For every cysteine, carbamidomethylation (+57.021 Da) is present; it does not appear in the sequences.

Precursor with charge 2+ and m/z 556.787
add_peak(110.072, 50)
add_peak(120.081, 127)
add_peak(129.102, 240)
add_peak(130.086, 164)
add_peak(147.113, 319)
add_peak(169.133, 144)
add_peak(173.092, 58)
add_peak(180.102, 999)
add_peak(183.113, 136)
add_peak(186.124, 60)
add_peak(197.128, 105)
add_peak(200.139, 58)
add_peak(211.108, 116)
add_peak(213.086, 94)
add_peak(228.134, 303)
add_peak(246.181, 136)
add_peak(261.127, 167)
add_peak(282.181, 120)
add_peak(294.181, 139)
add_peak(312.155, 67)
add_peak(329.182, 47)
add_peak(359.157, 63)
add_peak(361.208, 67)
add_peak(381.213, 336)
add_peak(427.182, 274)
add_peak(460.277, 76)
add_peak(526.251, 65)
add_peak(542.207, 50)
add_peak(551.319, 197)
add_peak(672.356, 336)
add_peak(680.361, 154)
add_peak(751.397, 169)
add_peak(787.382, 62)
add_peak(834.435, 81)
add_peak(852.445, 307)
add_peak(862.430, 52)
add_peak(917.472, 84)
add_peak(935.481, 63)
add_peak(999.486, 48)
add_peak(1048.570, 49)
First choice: LM[Oxidation]TAEGISFK - 99%
Modified residues: oxidation on M2
Elemental formula: C49H81N11O16S
Share of listed intensity explained: 43%
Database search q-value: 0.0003
Neutral mass: 1111.559 Da
Peak labels: 120.081 [imm(F)] | 129.102 [y1-H2O] | 130.086 [y1-NH3] | 147.113 [y1] | 197.128 [b2-CH4SO] | 261.127 [b2] | 294.181 [y2] | 359.157 [int. TAEG] | 381.213 [y3] | 551.319 [y5] | 680.361 [y6] | 751.397 [y7] | 834.435 [y8-H2O] | 852.445 [y8] | 935.481 [y9-CH4SO] | 999.486 [y9]

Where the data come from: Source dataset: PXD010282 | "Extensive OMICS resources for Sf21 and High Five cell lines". The study covers Spodoptera frugiperda and Trichoplusia ni. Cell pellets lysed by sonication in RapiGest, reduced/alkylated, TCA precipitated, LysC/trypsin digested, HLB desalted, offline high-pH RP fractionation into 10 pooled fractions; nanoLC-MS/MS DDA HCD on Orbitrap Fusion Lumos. Protease used: trypsin. The software merged each recognised isotope cluster into one peak at charge 1.